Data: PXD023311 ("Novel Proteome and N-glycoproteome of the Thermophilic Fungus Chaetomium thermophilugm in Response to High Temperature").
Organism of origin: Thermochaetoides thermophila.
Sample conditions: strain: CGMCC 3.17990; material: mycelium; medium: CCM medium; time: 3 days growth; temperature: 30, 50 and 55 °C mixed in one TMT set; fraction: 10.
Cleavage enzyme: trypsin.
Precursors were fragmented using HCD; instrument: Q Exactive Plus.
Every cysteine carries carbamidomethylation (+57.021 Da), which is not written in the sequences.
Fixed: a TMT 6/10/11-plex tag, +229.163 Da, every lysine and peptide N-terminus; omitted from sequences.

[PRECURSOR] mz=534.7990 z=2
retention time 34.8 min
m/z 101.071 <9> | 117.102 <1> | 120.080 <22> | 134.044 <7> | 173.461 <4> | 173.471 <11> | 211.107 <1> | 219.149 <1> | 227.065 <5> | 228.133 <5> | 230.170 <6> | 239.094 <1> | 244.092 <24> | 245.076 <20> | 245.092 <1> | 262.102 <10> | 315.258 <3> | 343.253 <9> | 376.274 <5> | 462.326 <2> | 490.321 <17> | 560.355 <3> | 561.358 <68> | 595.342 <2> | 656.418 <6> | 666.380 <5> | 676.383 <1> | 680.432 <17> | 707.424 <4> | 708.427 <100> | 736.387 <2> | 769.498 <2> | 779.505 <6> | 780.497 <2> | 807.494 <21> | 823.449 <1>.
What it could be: {"LFAFVQD": "almost certain, 99%"}
Formula: C49[13C]4H78N9[15N]O13
Calculated monoisotopic mass: 1067.5854 Da
Bond coverage: 6 of 6
Protein: coproporphyrinogen oxidase (CTHT_0005000, G0RY10)
Species: Chaetomium thermophilum
Precursor neutral mass: 1067.583 Da
Termini: one end was not made by the enzyme
Order taken from the database: none
Marked peaks:
ion	m/z
imm(Q)	101.071
imm(F)	120.080
y1	134.044
internal-VQ	228.133
intact tag	230.170
y2-H2O	244.092
y2-NH3	245.076
y2	262.102
a1	315.258
b1	343.253
a2	462.326
b2	490.321
b3	561.358
a4	680.432
b4	708.427
a5	779.505
b5	807.494